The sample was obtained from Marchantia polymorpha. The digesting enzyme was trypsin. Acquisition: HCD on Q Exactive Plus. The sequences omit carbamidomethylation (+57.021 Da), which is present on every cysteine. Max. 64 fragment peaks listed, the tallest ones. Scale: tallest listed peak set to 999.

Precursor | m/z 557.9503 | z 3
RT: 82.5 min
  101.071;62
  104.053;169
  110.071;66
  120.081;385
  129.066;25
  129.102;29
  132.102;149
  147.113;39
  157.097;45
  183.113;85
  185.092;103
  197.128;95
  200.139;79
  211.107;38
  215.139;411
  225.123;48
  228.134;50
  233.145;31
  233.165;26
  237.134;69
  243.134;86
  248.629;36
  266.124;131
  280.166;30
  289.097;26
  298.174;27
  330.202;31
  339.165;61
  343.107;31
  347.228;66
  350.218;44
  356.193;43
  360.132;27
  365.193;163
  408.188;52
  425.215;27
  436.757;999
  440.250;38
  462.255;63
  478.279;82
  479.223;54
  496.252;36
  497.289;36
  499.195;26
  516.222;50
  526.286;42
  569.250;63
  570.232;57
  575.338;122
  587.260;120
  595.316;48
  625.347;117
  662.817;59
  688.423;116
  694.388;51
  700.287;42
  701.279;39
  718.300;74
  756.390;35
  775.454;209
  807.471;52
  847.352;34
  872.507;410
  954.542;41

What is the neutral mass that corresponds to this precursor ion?
1670.829 Da; that is (m/z − 1.00728) times 3.

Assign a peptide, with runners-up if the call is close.
1. QVQCAMFIVHQPTL: firm

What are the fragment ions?
132.102 = y_1, 330.202 = y_3, 595.316 = y_5, 694.388 = y_6, 807.471 = y_7, 954.542 = y_8, 228.134 = b_2, 356.193 = b_3, 516.222 = b_4, 587.260 = b_5, 718.300 = b_6, 215.139 = y_2-H2O, 440.250 = y_4-H2O, 211.107 = b_2-NH3, 339.165 = b_3-NH3, 499.195 = b_4-NH3, 569.250 = b_5-H2O, 570.232 = b_5-NH3, 700.287 = b_6-H2O, 701.279 = b_6-NH3, 847.352 = b_7-H2O, 662.817 = b_11-H2O^2, 101.071 = a_1, 200.139 = a_2, 350.218 = int IVH, 360.132 = int QCA, 365.193 = int VHQ, 478.279 = int IVHQ, 497.289 = int FIVH, 104.053 = immonium M, 110.071 = immonium H, 120.081 = immonium F
Apparently also in the isolation window: ELPSIIDSLK [z=2] - 147.113 = y_1, 243.134 = b_2, 347.228 = y_3, 462.255 = y_4, 575.338 = y_5, 688.423 = y_6, 775.454 = y_7, 872.507 = y_8